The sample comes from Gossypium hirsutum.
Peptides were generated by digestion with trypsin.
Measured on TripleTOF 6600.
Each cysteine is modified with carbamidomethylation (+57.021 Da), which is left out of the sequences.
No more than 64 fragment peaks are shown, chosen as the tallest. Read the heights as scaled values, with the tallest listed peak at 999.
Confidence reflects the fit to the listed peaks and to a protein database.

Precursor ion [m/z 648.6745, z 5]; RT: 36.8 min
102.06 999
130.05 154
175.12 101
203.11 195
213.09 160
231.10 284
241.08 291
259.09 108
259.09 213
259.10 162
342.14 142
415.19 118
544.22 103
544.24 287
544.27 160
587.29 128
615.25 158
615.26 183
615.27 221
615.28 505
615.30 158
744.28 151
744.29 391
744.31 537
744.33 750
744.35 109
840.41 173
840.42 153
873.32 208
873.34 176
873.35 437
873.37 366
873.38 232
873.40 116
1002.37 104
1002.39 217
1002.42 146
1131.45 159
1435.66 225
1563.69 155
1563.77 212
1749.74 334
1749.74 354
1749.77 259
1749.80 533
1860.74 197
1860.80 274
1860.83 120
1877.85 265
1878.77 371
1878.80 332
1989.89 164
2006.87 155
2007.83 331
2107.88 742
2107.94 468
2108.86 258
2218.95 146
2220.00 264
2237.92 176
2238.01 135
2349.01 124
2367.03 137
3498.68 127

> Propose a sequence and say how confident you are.
REEEAEEEETEEGEQEQSHNPFHFHR (very strong, 99%)

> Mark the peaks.
immonium E = 102.06, b6 = 744.31, y14 = 1749.80, b7 = 873.35, y15 = 1878.80, y16 = 2007.83, b4 = 544.24, y11 = 1435.66, b5 = 615.27, b8 = 1002.39, y18 = 2237.92, y16-H2O = 1989.89, b9 = 1131.45, y12 = 1563.69, y6 = 840.42, y19 = 2367.03, y19-H2O = 2349.01, y15-H2O = 1860.83, b3 = 415.19

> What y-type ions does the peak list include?
y6, y11, y12, y14, y15, y16, y18 and y19.